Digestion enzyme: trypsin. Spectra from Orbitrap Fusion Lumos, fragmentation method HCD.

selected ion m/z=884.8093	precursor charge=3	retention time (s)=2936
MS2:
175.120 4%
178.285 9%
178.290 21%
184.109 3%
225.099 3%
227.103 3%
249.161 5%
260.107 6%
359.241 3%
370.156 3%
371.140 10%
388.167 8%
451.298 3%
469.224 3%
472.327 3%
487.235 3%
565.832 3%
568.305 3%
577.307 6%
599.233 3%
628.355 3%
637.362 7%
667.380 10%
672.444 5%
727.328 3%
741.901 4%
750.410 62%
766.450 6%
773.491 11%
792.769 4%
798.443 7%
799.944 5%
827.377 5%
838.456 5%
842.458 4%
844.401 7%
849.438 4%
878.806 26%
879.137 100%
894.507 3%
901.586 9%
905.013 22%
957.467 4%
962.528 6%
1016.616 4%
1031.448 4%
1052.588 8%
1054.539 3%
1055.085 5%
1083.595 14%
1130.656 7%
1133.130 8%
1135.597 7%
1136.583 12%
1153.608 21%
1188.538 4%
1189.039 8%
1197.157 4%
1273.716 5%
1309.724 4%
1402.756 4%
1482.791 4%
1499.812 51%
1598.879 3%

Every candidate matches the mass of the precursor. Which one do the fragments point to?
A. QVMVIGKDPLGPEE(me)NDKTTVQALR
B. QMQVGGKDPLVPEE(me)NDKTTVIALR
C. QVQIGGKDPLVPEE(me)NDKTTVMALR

B fits best.

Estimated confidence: fairly confident
Fragment annotation:
m/z 879.137: prec-NH3+++
m/z 750.410: y13++
m/z 1499.812: y13
m/z 878.806: prec-H2O+++
m/z 905.013: y16++
m/z 1153.608: b11
m/z 1083.595: y20++
m/z 1136.583: b11-NH3
m/z 773.491: y7
m/z 371.140: b3-NH3
m/z 901.586: y8
m/z 1133.130: y21++
m/z 388.167: b3
m/z 1130.656: y10
m/z 844.401: b8
m/z 1135.597: b11-H2O
m/z 637.362: y11++
m/z 798.443: y22+++
m/z 962.528: y17++
m/z 577.307: b11++
m/z 260.107: b2
m/z 672.444: y6
m/z 1273.716: y11
m/z 827.377: b8-NH3
m/z 799.944: y14++
m/z 1055.085: y19++
m/z 1016.616: y9
m/z 741.901: y13-NH3++
m/z 175.120: y1
m/z 1482.791: y13-NH3
m/z 1402.756: y12
m/z 1197.157: y22++
m/z 727.328: int. PEE(me)NDK
m/z 359.241: y3
m/z 469.224: b4-H2O
m/z 451.298: y8++
m/z 599.233: int. PEE(me)ND
m/z 565.832: y10++
m/z 568.305: b11-H2O++
m/z 1054.539: b10
m/z 628.355: y11-H2O++
m/z 487.235: b4
m/z 227.103: int. PE
m/z 1598.879: y14
m/z 370.156: b3-H2O
m/z 472.327: y4